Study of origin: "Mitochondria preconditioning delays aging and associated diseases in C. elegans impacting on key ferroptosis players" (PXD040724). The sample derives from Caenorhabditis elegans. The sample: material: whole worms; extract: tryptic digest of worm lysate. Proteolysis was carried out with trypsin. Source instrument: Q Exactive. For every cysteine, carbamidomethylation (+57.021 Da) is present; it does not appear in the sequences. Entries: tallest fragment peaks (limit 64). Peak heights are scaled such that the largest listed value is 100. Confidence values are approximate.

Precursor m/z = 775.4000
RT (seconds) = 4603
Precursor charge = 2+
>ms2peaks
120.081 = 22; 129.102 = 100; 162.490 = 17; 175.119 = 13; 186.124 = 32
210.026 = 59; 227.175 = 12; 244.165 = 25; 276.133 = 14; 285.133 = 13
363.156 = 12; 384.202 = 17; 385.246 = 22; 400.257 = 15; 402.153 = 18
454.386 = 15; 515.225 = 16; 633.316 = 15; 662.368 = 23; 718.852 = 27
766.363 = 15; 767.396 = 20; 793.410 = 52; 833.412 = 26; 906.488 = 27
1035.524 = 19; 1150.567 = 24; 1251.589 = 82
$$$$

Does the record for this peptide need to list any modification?
No modification to report.

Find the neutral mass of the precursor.
From (m/z − 1.00728) × 2 we get 1548.785 Da.

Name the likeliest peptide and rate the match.
1. IGKTDELMYNPIR	0.90

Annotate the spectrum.
| m/z | ion |
|---|---|
| 175.119 | y1 |
| 662.368 | y5 |
| 793.410 | y6 |
| 906.488 | y7 |
| 1035.524 | y8 |
| 1150.567 | y9 |
| 1251.589 | y10 |
| 718.852 | y12++ |
| 400.257 | b4 |

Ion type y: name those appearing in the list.
y1, y5, y6, y7, y8, y9, y10 and y12.

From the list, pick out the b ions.
b4.

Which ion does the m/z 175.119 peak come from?
m/z 175.119 is y1: the last residue (R), charge 1+.

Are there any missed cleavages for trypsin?
Missed cleavage count: 1; located after K3.